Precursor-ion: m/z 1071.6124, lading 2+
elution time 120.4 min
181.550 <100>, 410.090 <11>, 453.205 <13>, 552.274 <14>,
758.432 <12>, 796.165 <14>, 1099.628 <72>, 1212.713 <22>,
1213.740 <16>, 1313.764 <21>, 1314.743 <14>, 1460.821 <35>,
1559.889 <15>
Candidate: LNGQGLVFTLPLTDQVSVIK [fairly confident]
Elemental formula: C98H164N24O29 | Theoretical neutral mass: 2141.2096 Da | Mass error: +0.3 ppm | Cleavages seen: 5 of 19 | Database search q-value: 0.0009 | Source protein: Splicing factor 3A subunit 1 (Sf3a1, Q8K4Z5) | Position in protein: 720-739 | Taxon: Mus musculus | Order taken from the database: L1-L6, P11-K20
Assigned peaks: y10 = 1099.63, y11 = 1212.71, y12 = 1313.76, y13 = 1460.82, y14 = 1559.89, b5-NH3 = 453.21

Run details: Sample source (organism): Mus musculus. The protein sample was treated with trypsin for digestion. Precursors were fragmented using HCD; instrument: LTQ Orbitrap Elite.